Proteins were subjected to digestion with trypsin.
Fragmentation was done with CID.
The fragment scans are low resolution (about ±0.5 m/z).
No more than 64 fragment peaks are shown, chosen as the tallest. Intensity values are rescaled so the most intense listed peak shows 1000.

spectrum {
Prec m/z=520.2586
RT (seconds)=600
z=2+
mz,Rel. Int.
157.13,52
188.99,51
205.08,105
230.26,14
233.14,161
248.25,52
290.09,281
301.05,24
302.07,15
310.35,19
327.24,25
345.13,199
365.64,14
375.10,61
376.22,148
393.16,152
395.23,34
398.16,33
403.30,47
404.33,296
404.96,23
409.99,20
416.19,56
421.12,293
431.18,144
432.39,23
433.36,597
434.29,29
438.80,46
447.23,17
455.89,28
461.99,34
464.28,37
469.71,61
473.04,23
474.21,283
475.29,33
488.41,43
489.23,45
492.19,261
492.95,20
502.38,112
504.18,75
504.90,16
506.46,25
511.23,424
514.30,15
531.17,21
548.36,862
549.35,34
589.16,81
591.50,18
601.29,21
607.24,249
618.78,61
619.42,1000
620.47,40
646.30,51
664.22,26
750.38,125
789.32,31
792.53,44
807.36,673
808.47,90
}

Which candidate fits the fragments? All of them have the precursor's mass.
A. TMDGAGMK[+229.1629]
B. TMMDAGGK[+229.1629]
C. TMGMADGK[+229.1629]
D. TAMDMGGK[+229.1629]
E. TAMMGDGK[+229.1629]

(C)
b and y ion matches: 7 for A, 8 for B, 15 for C, 6 for D and 8 for E.

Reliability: 99%
Assigned peaks: 376.22 (y1+) | 433.36 (y2+) | 548.36 (y3+) | 619.42 (y4+) | 750.38 (y5+) | 807.36 (y6+) | 404.33 (y6++) | 469.71 (y7++) | 233.14 (b2+) | 290.09 (b3+) | 421.12 (b4+) | 492.19 (b5+) | 607.24 (b6+) | 664.22 (b7+) | 416.19 (y2-NH3+) | 601.29 (y4-H2O+) | 789.32 (y6-H2O+) | 474.21 (b5-H2O+) | 589.16 (b6-H2O+) | 646.30 (b7-H2O+) | 205.08 (a2+) | 393.16 (a4+) | 511.23 (precursor-H2O++) | 434.29 (y2+ iso1) | 475.29 (b5-H2O+ iso1) | 549.35 (y3+ iso1) | 620.47 (y4+ iso1) | 808.47 (y6+ iso1)